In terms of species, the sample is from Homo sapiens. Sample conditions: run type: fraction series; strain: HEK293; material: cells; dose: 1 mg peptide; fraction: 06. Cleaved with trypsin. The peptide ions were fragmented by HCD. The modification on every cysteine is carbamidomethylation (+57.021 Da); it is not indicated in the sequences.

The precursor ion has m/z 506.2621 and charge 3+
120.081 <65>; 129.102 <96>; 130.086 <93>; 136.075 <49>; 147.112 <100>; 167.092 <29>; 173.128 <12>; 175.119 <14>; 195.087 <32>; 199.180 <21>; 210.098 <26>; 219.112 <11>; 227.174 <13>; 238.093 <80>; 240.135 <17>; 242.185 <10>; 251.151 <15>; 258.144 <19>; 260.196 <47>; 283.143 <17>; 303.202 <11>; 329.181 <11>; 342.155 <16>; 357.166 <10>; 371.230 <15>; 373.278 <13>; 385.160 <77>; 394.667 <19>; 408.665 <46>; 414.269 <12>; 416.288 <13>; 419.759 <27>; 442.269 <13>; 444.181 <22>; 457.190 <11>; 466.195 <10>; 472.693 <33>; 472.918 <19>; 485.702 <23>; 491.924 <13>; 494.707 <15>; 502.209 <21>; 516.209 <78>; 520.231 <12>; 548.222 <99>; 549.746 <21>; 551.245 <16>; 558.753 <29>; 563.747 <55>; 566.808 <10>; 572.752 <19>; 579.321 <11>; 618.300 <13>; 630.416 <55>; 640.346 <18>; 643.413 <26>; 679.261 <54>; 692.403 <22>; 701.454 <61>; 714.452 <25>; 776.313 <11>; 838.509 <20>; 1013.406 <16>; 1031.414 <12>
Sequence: (carb)-GHFYMHAGSLLLK [0.99]
Modifications: carbamylation on the N-terminus; Monoisotopic mass: 1515.7657 Da; Mass error: -0.8 ppm; Measured neutral mass: 1515.764 Da; Residues the ladder does not order: none
Fragment matches:
| m/z | ion |
|---|---|
| 147.112 | y1 |
| 548.222 | b4 |
| 129.102 | y1-H2O |
| 130.086 | y1-NH3 |
| 238.093 | b2 |
| 516.209 | b9²⁺ |
| 385.160 | b3 |
| 120.081 | Imm-F |
| 701.454 | y7 |
| 630.416 | y6 |
| 563.747 | b10-H2O²⁺ |
| 679.261 | b5 |
| 136.075 | Imm-Y |
| 260.196 | y2 |
| 408.665 | b6²⁺ |
| 472.693 | b8²⁺ |
| 419.759 | y8²⁺ |
| 210.098 | a2 |
| 444.181 | b7²⁺ |
| 199.180 | int. LL-CO |
| 838.509 | y8 |
| 472.918 | y12³⁺ |
| 258.144 | int. GSL |
| 572.752 | b10²⁺ |
| 640.346 | y11²⁺ |
| 240.135 | int. GSL-H2O |
| 1013.406 | b9-H2O |
| 371.230 | int. GSLL |
| 227.174 | int. LL |
| 373.278 | y3 |
| 520.231 | a4 |
| 1031.414 | b9 |
| 329.181 | int. AGSL |
| 357.166 | a3 |
| 566.808 | y10²⁺ |
| 242.185 | y2-H2O |